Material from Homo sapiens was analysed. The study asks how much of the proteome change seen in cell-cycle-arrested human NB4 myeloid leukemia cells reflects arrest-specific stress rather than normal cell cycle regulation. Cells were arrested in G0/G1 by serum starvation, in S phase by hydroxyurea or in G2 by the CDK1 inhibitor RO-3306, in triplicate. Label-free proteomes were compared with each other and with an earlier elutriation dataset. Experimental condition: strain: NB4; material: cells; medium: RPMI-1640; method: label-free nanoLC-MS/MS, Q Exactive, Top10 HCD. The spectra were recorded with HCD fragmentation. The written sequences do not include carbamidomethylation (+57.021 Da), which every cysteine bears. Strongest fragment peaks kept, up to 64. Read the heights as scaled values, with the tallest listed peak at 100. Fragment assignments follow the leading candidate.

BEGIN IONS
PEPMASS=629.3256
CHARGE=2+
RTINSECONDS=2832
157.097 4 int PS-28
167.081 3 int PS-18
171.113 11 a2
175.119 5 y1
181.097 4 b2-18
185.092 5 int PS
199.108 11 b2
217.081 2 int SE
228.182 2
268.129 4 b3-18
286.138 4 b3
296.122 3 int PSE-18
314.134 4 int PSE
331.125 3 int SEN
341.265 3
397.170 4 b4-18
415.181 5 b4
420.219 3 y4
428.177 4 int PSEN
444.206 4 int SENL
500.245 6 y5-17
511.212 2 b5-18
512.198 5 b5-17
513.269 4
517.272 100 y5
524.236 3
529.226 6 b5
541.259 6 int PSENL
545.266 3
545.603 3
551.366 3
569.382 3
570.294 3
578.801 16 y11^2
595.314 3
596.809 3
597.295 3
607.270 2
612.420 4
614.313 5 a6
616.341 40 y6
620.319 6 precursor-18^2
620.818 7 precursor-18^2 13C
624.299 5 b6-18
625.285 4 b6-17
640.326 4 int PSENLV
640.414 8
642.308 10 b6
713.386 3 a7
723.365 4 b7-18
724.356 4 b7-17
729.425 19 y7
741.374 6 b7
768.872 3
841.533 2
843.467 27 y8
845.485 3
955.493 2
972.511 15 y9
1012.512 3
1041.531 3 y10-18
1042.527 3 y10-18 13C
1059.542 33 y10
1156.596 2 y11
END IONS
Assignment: TPSENLVPSSAR (99%)
Modified residues: none | Molecular formula: C52H88N16O20 | Bond coverage: 9 of 11 | Protein: Cleavage and polyadenylation specificity factor subunit 7 (CPSF7, Q8N684) | Location: 203-214 | Protein's organism: Homo sapiens | Precursor neutral mass: 1256.637 Da | Order not shown by the fragments: S9-A11